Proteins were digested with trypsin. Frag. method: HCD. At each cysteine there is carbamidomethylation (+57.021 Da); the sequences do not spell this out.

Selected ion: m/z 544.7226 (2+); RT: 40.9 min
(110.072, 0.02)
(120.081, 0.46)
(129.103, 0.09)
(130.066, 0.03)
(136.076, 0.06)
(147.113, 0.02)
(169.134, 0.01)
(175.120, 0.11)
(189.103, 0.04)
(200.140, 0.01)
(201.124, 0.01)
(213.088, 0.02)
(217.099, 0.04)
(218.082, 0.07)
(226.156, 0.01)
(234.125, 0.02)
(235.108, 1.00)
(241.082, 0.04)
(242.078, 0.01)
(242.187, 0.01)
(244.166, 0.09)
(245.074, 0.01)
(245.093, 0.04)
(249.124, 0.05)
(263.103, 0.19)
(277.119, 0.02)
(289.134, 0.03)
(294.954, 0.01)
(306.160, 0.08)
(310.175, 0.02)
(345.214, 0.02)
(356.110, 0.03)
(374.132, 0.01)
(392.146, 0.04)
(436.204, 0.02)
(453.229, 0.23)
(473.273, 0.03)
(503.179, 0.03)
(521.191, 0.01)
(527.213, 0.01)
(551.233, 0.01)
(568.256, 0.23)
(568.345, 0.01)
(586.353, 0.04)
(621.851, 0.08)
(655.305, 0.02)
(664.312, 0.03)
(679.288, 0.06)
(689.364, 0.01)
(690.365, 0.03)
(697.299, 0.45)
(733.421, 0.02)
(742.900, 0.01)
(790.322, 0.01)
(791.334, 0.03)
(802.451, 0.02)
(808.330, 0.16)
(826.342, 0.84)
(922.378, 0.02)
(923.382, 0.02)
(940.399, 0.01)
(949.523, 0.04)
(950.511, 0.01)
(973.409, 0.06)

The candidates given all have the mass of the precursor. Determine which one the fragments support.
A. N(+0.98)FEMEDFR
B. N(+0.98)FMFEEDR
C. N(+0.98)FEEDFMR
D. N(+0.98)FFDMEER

C.

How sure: 99%
Explained peaks: 235.108: a2; 826.342: y6; 120.081: Imm-F; 697.299: y5; 568.256: y4; 453.229: y3; 263.103: b2; 808.330: y6-H2O; 175.120: y1; 306.160: y2; 973.409: y7; 679.288: y5-H2O; 249.124: int FE-CO; 392.146: b3; 245.093: b2-H2O; 503.179: b4-H2O; 289.134: y2-NH3; 277.119: int FE; 436.204: y3-NH3; 374.132: b3-H2O; 521.191: b4; 551.233: y4-NH3